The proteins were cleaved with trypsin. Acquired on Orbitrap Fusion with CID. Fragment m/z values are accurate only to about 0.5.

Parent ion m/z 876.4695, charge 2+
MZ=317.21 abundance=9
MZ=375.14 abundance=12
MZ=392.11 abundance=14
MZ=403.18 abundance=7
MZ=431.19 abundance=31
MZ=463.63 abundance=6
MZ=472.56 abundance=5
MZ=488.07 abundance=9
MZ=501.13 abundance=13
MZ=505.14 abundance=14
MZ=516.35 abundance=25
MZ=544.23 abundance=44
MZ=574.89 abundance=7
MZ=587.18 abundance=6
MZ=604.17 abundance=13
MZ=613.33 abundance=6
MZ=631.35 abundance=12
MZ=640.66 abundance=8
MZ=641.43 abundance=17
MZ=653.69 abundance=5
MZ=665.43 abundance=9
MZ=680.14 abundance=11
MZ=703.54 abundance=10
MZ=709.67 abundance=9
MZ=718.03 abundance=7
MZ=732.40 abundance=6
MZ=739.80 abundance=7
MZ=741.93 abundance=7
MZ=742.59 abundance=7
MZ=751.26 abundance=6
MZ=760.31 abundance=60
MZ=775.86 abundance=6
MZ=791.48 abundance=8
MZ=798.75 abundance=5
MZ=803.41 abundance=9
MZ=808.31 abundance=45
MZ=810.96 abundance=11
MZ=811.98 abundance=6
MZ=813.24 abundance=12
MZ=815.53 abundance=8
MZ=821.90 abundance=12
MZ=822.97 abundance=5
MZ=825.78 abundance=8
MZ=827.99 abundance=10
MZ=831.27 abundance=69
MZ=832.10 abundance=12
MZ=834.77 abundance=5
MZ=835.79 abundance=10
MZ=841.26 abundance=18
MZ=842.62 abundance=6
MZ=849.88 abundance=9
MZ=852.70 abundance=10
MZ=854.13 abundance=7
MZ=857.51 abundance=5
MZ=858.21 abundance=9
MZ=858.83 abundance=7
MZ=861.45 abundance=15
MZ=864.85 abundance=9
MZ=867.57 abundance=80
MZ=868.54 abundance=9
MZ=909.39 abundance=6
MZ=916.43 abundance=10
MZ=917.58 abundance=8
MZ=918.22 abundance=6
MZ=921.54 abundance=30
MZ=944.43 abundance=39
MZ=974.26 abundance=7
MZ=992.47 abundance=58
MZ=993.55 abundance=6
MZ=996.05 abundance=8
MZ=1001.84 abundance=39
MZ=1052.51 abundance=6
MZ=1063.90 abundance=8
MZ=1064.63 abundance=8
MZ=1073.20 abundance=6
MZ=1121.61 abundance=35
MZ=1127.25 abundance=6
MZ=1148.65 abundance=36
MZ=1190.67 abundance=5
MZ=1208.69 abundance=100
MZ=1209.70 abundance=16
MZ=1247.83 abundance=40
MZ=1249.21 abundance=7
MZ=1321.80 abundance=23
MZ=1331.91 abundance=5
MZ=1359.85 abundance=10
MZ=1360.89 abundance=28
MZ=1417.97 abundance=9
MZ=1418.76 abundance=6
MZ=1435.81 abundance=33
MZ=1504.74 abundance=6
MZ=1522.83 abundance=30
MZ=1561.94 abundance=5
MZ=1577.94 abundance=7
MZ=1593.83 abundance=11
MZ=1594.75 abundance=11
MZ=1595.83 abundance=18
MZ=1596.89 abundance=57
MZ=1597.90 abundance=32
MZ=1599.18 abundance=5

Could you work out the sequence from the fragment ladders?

With m/z 876.4695 and charge 2+, the precursor has a neutral mass of 1750.924 Da.

y ions, from the C-terminus, starting at water plus a proton (19.018):
y 392.11: +373.09 = an open gap
y 505.14: +113.03 = L/I
y 604.17: +99.03 = V
y 751.26: +147.09 = F
y 808.31: +57.05 = G
y 921.54: +113.23 = L/I
y 992.47: +70.93 = A
y 1121.61: +129.14 = E
y 1208.69: +87.08 = S
y 1321.80: +113.11 = L/I
y 1435.81: +114.01 = N
Final y -> MH+: 316.12 = S with the terminal +229.16

b-ion ladder, read starting at the N-terminus, from a single proton (1.007):
b1 317.21: +316.20 = S with the terminal +229.16
b2 431.19: +113.98 = N
b3 544.23: +113.04 = L/I
b4 631.35: +87.12 = S
b5 760.31: +128.96 = E
b6 831.27: +70.96 = A
b7 944.43: +113.16 = L/I
b9 1148.65: +204.22 = a gap, perhaps F + G, or G + M(+15.99)
b10 1247.83: +99.18 = V
b11 1360.89: +113.06 = L/I
b12 1417.97: +57.08 = G
b13 1577.94: +159.97 = C(+57.02)
Difference between MH+ less water and the last b ion: 155.98 = R

The matched peptide is [TMT6plex]-SNISEALGFVLGC[Carbamidomethyl]R, calculated mass 1750.924 Da. The mass differences alone cannot distinguish L from I.

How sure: high
Ions assigned:
y3 +GC[Carbamidomethyl]R 392.11
y4 +L 505.14
y5 +V 604.17
y6 +F 751.26
y7 +G 808.31
y8 +L 921.54
y9 +A 992.47
y10 +E 1121.61
y11 +S 1208.69
y12 +I 1321.80
y13 +N 1435.81
b1 +[TMT6plex]-S 317.21
b2 +N 431.19
b3 +I 544.23
b4 +S 631.35
b5 +E 760.31
b6 +A 831.27
b7 +L 944.43
b9 +GF 1148.65
b10 +V 1247.83
b11 +L 1360.89
b12 +G 1417.97
b13 +C[Carbamidomethyl] 1577.94
y3-NH3 375.14
y7-NH3 791.48
y11-H2O 1190.67
b4-H2O 613.33
b5-H2O 742.59
a2 403.18
a3 516.35
a5 732.40
a6 803.41
precursor-H2O(2+) 867.57
b6 13C 832.10
y9 13C 993.55
y11 13C 1209.70